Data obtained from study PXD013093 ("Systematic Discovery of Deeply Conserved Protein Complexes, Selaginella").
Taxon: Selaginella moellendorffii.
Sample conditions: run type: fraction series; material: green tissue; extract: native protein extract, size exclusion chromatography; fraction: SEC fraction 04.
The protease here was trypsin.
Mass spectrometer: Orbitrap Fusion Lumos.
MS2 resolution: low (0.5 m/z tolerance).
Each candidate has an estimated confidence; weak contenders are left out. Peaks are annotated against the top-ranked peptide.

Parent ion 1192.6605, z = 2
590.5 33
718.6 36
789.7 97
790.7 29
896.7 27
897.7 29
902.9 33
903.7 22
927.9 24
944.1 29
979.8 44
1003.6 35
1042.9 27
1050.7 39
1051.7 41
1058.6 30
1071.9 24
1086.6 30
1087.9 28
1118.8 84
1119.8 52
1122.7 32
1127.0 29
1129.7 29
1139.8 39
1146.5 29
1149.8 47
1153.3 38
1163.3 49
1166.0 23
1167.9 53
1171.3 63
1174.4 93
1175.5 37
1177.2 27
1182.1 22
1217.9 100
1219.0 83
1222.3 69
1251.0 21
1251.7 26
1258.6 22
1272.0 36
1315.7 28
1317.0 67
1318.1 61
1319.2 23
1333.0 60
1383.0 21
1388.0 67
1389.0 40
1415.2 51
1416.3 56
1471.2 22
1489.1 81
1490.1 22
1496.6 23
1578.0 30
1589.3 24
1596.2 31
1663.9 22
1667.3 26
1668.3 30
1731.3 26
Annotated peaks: 590.5 is y5; 718.6 is y6; 789.7 is y7; 1003.6 is y9; 1118.8 is y10; 1217.9 is y11; 1317.0 is y12; 1388.0 is y13; 1489.1 is y14; 896.7 is b11; 1167.9 is b14; 1596.2 is b18; 979.8 is b12-H2O; 790.7 is y7 isotope; 1119.8 is y10 isotope; 1219.0 is y11 isotope; 1318.1 is y12 isotope; 1389.0 is y13 isotope; 1490.1 is y14 isotope
Sequence: GLAAAASIAAVTAVVDTLAQNSTLR 90%
Mods: none; Theoretical neutral mass: 2383.3071 Da; Precursor mass error: -0.3 ppm; Matched intensity: 41%; Neutral mass: 2383.306 Da